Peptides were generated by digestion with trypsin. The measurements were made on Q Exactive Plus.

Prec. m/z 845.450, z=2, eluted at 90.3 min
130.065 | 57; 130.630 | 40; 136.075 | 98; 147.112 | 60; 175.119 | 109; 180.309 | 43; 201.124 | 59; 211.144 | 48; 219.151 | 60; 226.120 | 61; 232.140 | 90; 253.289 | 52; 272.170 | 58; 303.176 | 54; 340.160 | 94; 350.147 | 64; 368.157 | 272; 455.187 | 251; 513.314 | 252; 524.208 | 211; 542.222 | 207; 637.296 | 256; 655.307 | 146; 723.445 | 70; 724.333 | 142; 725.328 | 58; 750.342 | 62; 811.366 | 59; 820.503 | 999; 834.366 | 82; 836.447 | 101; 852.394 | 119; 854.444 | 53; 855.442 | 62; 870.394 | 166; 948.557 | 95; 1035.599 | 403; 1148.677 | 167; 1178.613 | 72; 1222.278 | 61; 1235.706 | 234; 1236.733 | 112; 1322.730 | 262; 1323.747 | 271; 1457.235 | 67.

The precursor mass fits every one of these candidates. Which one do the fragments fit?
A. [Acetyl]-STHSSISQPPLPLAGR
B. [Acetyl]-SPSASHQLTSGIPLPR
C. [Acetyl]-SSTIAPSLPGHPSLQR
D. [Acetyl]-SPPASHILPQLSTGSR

A fits best. b and y ion matches: 16 for A, 2 for B, 2 for C and 1 for D.

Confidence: high
Ion assignments:
- y8, 820.503
- y10, 1035.599
- b3, 368.157
- y13, 1322.730
- b6-18, 637.296
- y5, 513.314
- b4, 455.187
- y12, 1235.706
- b5-18, 524.208
- b5, 542.222
- y11, 1148.677
- b8, 870.394
- b6, 655.307
- b7-18, 724.333
- b8-18, 852.394
- y1, 175.119
- parent-18^2, 836.447
- y9, 948.557
- a3, 340.160
- y2, 232.140
- y7, 723.445
- b3-18, 350.147
- int QP, 226.120
- int SI, 201.124
- y3, 303.176
- int PL, 211.144